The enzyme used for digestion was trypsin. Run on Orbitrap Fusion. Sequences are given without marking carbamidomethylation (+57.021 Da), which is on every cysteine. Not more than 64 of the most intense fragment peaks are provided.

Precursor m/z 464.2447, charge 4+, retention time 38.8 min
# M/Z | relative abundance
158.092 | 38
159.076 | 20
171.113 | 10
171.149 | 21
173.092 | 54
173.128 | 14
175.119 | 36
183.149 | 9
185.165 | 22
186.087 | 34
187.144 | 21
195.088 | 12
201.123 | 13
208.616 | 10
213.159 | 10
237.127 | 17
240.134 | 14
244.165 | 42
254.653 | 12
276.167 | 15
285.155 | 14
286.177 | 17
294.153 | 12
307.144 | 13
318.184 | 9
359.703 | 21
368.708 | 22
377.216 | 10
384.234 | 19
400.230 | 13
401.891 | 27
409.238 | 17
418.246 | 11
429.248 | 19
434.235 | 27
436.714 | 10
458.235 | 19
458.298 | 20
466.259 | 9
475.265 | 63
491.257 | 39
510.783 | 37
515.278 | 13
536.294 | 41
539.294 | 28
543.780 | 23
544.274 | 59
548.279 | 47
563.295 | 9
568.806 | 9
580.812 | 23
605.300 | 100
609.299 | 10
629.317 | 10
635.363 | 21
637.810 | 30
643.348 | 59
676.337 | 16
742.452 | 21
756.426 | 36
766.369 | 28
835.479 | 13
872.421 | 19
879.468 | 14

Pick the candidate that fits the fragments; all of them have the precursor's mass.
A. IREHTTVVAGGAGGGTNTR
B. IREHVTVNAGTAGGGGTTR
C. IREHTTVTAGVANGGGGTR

The peptide is IREHVTVNAGTAGGGGTTR (B). Counting the matched b and y ions gives 6 for A, 17 for B and 3 for C.

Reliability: 99%
Annotation: y7+ at 605.30; b8++ at 475.27; y6+ at 548.28; b4+ at 536.29; y5+ at 491.26; y1-NH3+ at 158.09; b9++ at 510.78; y1+ at 175.12; internal NA at 186.09; b10++ at 539.29; y4+ at 434.24; b11-H2O++ at 580.81; b6++ at 368.71; b6-H2O++ at 359.70; b5+ at 635.36; internal GT at 159.08; b7-H2O++ at 409.24; y5-H2O++ at 237.13; y8+ at 676.34; y2+ at 276.17; internal VNA at 285.16; internal VT-CO at 173.13; b7+ at 835.48; internal VT at 201.12; b7++ at 418.25; y3+ at 377.22; y4-H2O++ at 208.62; b5++ at 318.18; b8-H2O++ at 466.26
Probable second peptide in the scan: TALVDGQPK/2 at m/z 464.76, with b2+ at 173.09; y2+ at 244.17; b3+ at 286.18; y4+ at 429.25; y5+ at 544.27; y7+ at 756.43